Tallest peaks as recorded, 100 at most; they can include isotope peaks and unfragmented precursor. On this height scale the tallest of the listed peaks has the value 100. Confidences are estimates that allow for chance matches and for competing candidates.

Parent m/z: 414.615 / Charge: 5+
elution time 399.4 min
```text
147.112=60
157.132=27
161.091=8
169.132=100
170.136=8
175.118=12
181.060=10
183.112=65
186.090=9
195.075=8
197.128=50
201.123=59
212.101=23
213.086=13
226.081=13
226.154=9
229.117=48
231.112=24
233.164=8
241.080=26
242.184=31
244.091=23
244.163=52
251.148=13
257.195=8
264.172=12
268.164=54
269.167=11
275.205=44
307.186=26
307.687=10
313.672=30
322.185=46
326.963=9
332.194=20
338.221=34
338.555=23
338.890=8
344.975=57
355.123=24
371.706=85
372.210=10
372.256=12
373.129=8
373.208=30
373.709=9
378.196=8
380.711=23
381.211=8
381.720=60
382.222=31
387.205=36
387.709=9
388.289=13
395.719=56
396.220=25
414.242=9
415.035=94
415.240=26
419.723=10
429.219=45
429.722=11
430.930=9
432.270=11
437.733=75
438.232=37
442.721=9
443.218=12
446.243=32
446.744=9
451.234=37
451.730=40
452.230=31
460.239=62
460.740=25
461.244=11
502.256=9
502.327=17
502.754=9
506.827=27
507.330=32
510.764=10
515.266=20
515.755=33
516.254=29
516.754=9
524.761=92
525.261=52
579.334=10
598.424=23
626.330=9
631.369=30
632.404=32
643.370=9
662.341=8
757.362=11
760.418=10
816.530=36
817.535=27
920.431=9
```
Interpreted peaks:
147.11: y1+
212.10: PN internal
226.08: NE-H2O internal
242.18: LK internal
244.09: NE internal
257.20: y2-H2O+
275.21: y2+
307.19: y5-H2O++
307.69: y5-H2O++ M+1
313.67: b5-NH3++
322.19: b5++
371.71: y6-H2O++
372.21: y6-H2O++ M+1
380.71: y6++
381.21: y6++ M+1
387.21: b6-NH3++
387.71: b6-NH3++ M+1
388.29: y3+
395.72: b6++
396.22: b6++ M+1
429.22: y7-NH3++
429.72: y7-NH3++ M+1
432.27: b3+
437.73: y7++
438.23: y7++ M+1
451.23: b7-H2O++
451.73: b7-NH3++
452.23: b7-NH3++ M+1
460.24: b7++
460.74: b7++ M+1
461.24: b7++ M+2
502.26: y8-H2O++
502.33: y4+
502.75: y8-NH3++
515.27: FRPN internal
515.76: b8-H2O++
516.25: b8-H2O++ M+1
516.75: b8-H2O++ M+2
524.76: b8++
525.26: b8++ M+1
626.33: b5-NH3+
631.37: y5+
643.37: b5+
760.42: y6+
Best match: KFRPNFEEFNEENLKK
Estimated confidence: firm, 99%
Competing matches: none
Elemental formula: C94H141N25O28 | Calculated monoisotopic mass: 2068.0378 Da | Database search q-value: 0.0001 | Order taken from the database: K1-R3, P4-N5

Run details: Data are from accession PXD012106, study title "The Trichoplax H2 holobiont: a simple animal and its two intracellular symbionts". Sample origin: Trichoplax sp. H2. Digestion was done with trypsin. Peptides were fragmented with HCD and the spectra were recorded on Q Exactive.